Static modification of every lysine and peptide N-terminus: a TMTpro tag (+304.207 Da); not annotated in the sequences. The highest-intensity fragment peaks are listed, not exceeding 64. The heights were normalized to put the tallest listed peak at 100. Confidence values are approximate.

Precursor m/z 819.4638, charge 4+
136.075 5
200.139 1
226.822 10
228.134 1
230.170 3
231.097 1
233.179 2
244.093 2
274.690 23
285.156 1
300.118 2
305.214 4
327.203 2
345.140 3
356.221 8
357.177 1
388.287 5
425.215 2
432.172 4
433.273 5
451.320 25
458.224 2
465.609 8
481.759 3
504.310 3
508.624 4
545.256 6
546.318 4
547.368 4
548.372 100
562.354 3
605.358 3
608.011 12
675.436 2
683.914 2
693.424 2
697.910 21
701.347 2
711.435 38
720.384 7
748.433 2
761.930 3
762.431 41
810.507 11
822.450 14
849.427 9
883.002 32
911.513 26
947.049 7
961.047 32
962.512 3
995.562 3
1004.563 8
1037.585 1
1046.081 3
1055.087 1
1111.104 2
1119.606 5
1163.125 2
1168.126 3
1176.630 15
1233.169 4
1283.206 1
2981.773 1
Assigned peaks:
y2 548.37
b8++ 762.43
y3 711.44
b10++ 883.00
b12++ 961.05
b11++ 911.51
y1 451.32
y2++ 274.69
b7++ 697.91
b16++ 1176.63
y4 810.51
b5 849.43
b13++ 1004.56
y3++ 356.22
b4 720.38
immonium Y 136.08
b1 433.27
b15++ 1119.61
tag ion 305.21
int STEN 432.17
b17++ 1233.17
b13-H2O++ 995.56
b2 504.31
b6 962.51
b14-H2O++ 1046.08
b16-NH3++ 1168.13
int KE 562.35
b3 605.36
int TEN 345.14
y3-H2O 693.42
b15-NH3++ 1111.10
int TENL 458.22
int ELK 675.44
int NLV 327.20
int EN 244.09
int TE 231.10
b14++ 1055.09
int QGV 285.16
int NL-CO 200.14
int NL 228.13
int ENL 357.18
Candidate sequences:
  QATDELKEIQGVSTENLVYPK | 0.99
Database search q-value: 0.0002
Protein match: Outer membrane beta-barrel domain-containing protein (Bd0829, Q6MPL9)
Position in protein: 142-162
Species: Bdellovibrio bacteriovorus
Precursor neutral mass: 3273.826 Da
Order not fixed by the main ion series: I9-Q10

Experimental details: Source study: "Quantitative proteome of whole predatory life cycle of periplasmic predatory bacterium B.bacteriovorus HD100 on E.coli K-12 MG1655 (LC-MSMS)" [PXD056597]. The biological source of the sample is Bdellovibrio bacteriovorus HD100. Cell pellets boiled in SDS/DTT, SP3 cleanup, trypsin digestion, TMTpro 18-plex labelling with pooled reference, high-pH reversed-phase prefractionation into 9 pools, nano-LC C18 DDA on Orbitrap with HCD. The sample: strain: HD100 and K-12 MG1655; material: cell pellet; genotype: wild type; medium: Ca/HEPES buffer. Enzyme: trypsin. Analysis was carried out on Orbitrap Fusion Lumos.